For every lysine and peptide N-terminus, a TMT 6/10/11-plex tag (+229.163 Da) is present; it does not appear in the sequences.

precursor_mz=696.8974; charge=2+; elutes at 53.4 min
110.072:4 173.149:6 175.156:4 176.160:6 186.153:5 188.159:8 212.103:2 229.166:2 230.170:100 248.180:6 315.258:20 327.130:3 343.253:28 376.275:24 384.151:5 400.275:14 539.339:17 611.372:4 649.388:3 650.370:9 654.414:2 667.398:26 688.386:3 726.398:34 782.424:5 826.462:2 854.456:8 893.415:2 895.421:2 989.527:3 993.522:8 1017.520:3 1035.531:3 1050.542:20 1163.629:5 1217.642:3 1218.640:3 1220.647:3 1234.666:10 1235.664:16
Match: LGPNDQYK
Estimated confidence: 0.99
Other candidates: none
Monoisotopic mass: 1391.7815 Da; Error: -0.9 ppm; Cleavages seen: 6 of 7; Source protein: Cytochrome c oxidase subunit NDUFA4 (NDUFA4, F6ZIP2); Precursor neutral mass: 1391.780 Da; Order not shown by the fragments: P3-N4
Labelled peaks: y(1)+ at 376.28 | y(2)+ at 539.34 | y(3)+ at 667.40 | y(4)+ at 782.42 | y(6)+ at 993.52 | y(7)+ at 1050.54 | b(1)+ at 343.25 | b(2)+ at 400.28 | b(4)+ at 611.37 | b(5)+ at 726.40 | b(6)+ at 854.46 | b(7)+ at 1017.52 | y(3)-H2O+ at 649.39 | y(3)-NH3+ at 650.37 | a(1)+ at 315.26 | a(6)+ at 826.46 | a(7)+ at 989.53 | precursor-NH3++ at 688.39 | int. PN at 212.10 | int. PND at 327.13 | int. GPND at 384.15 | whole tag at 230.17

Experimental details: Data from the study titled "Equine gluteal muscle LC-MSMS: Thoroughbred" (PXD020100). The sample was prepared from Equus caballus. The study asks which muscle proteins and pathways underlie susceptibility to recurrent exertional rhabdomyolysis in Thoroughbred racehorses. Gluteus medius biopsies from race-trained mares taken after exercise were compared between healthy controls and RER-susceptible horses (between episodes) by TMT-labelled quantitative proteomics; dantrolene-treated susceptible horses were studied by RNA-seq. The single deposited run is a merged TMT11 multiplex containing all samples. Snap-frozen gluteus medius lysed in RIPA with protease inhibitors, FASP trypsin digestion, TMT11 labelling, fractionation, 125 min PepMap RSLC nanoLC, Q Exactive HF-X, top-20 HCD (120k MS1, 45k MS2). The sample: strain: Thoroughbred; material: gluteus medius muscle; mixed groups: 5 RER-susceptible and 5 control horses in one TMT11 multiplex. The digestion used trypsin.